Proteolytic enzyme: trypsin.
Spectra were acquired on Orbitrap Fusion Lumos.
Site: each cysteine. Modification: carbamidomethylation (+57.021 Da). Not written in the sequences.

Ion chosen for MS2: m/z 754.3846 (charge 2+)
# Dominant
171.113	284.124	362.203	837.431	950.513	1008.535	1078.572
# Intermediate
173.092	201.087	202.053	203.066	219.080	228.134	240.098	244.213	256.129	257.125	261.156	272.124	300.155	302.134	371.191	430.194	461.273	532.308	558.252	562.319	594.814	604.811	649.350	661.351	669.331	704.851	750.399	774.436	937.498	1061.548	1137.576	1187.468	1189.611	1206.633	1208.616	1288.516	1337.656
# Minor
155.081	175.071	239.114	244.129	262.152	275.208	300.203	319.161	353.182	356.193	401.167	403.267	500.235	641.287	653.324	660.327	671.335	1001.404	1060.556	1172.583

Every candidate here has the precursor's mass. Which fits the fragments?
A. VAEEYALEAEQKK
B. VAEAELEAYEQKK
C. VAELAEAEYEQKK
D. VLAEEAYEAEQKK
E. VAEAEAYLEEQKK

E, sequence VAEAEAYLEEQKK. Matches among the b and y ions: 10 for A, 14 for B, 10 for C, 4 for D and 17 for E.

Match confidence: confident
Assignments:
| m/z | ion |
|---|---|
| 275.208 | y(2) +KK |
| 403.267 | y(3) +Q |
| 532.308 | y(4) +E |
| 661.351 | y(5) +E |
| 774.436 | y(6) +L |
| 937.498 | y(7) +Y |
| 1008.535 | y(8) +A |
| 1137.576 | y(9) +E |
| 1208.616 | y(10) +A |
| 604.811 | y(10)²⁺ |
| 1337.656 | y(11) +E |
| 669.331 | y(11)²⁺ |
| 704.851 | y(12)²⁺ +A |
| 171.113 | b(2) +VA |
| 300.155 | b(3) +E |
| 371.191 | b(4) +A |
| 500.235 | b(5) +E |
| 660.327 | y(11)-H2O²⁺ |
| 353.182 | b(4)-H2O |
| 272.124 | internal AEA |
| 401.167 | internal AEAE |
Apparently also in the isolation window: DSVQQLSTSTVTNK (2+, m/z 754.38): b(2) 203.066, y(2) 261.156, b(3) 302.134, y(3) 362.203, b(4) 430.194, y(4) 461.273, b(5) 558.252, y(5) 562.319, y(6) 649.350, b(6) 671.335, y(7) 750.399, y(8) 837.431, y(9) 950.513, y(10) 1078.572, y(11) 1206.633